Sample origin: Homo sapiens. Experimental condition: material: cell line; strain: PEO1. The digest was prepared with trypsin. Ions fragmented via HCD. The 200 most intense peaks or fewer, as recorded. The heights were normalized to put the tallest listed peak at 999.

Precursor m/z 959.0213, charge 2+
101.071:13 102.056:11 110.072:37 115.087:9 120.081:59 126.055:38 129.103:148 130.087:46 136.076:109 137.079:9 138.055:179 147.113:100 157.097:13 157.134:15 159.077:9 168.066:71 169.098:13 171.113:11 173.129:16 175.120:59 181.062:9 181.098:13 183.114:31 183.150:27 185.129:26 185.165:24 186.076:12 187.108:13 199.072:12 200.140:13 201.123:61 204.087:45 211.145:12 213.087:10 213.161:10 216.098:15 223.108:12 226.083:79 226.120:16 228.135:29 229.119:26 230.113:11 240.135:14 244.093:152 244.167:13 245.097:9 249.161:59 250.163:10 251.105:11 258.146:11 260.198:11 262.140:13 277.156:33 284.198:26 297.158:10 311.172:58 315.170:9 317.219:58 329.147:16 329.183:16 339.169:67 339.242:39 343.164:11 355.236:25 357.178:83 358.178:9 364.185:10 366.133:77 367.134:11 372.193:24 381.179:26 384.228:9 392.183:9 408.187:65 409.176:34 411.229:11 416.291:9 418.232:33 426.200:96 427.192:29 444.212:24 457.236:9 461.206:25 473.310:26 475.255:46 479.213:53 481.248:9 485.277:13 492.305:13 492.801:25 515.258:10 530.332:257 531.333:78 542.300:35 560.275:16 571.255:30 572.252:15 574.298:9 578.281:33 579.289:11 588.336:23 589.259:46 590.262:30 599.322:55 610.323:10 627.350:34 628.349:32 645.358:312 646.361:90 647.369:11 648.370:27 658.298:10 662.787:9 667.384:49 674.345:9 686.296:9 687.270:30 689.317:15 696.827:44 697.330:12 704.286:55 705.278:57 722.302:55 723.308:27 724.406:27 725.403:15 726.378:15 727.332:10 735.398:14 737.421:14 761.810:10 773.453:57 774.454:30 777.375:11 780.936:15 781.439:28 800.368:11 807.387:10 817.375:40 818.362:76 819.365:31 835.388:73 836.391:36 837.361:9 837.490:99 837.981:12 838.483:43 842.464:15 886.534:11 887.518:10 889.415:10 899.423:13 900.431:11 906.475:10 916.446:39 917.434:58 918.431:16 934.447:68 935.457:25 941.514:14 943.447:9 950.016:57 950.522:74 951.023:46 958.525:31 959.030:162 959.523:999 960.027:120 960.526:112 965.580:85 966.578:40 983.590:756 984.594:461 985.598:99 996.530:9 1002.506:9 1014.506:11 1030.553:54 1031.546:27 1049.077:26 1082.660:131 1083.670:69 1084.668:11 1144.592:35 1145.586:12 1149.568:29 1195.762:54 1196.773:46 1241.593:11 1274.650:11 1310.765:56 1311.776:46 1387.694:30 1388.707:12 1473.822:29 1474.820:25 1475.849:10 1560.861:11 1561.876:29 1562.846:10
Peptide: ENLSYDLVPLKN(+0.98)GGVGIK
Confidence: near certain, 99%
Not ruled out: none in contention
Formula: C86H141N21O28
Error: +1.3 ppm
Explained intensity: 55%
Cleavages seen: 16 of 17
Protein: Heat shock protein 105 kDa (HSPH1, Q92598)
Precursor neutral mass: 1916.028 Da
Labelled peaks: 102.056 (a1); 129.103 (y1-18); 130.087 (y1-17); 136.076 (imm. Y); 137.079 (imm. Y isotope); 147.113 (y1); 157.097 (internal GV); 171.113 (internal GI); 173.129 (internal LS-28); 183.114 (internal LS-18); 183.150 (internal PL-28); 185.165 (internal LV-28); 200.140 (internal NL-28); 201.123 (internal LS); 211.145 (internal PL); 213.161 (internal LV); 216.098 (a2); 223.108 (internal SY-28); 226.083 (b2-18); 228.135 (internal NL); 229.119 (internal DL); 244.093 (b2); 245.097 (b2 isotope); 251.105 (internal SY); 260.198 (y2); 297.158 (internal NLS-18); 315.170 (internal NLS); 317.219 (y3); 329.147 (internal N(+0.98)GGV); 329.183 (a3); 339.169 (b3-18); 339.242 (internal PLK); 357.178 (b3); 358.178 (b3 isotope); 364.185 (internal LSY); 366.133 (internal SYD); 367.134 (internal SYD isotope); 392.183 (internal YDL); 416.291 (y4); 426.200 (b4-18); 444.212 (b4); 473.310 (y5); 479.213 (internal LSYD); 530.332 (y6); 531.333 (y6 isotope); 589.259 (b5-18); 590.262 (b5-18 isotope); 645.358 (y7); 646.361 (y7 isotope); 647.369 (y7 2nd isotope); 704.286 (b6-18); 705.278 (b6-17); 722.302 (b6); 723.308 (b6 isotope); 737.421 (y14^2+); 773.453 (y8); 774.454 (y8 isotope); 780.936 (y15^2+); 781.439 (y15^2+ isotope); 807.387 (a7); 817.375 (b7-18); 818.362 (b7-17); 819.365 (b7-17 isotope); 835.388 (b7); 836.391 (b7 isotope); 886.534 (y9); 916.446 (b8-18); 917.434 (b8-17); 918.431 (b8-17 isotope); 934.447 (b8); 935.457 (b8 isotope); 950.016 (prec-18^2+); 950.522 (prec-18^2+ isotope); 951.023 (prec-18^2+ 2nd isotope); 983.590 (y10); 984.594 (y10 isotope); 985.598 (y10 2nd isotope); 1082.660 (y11); 1083.670 (y11 isotope); 1084.668 (y11 2nd isotope); 1144.592 (b10); 1145.586 (b10 isotope); 1310.765 (y13); 1311.776 (y13 isotope); 1560.861 (y15)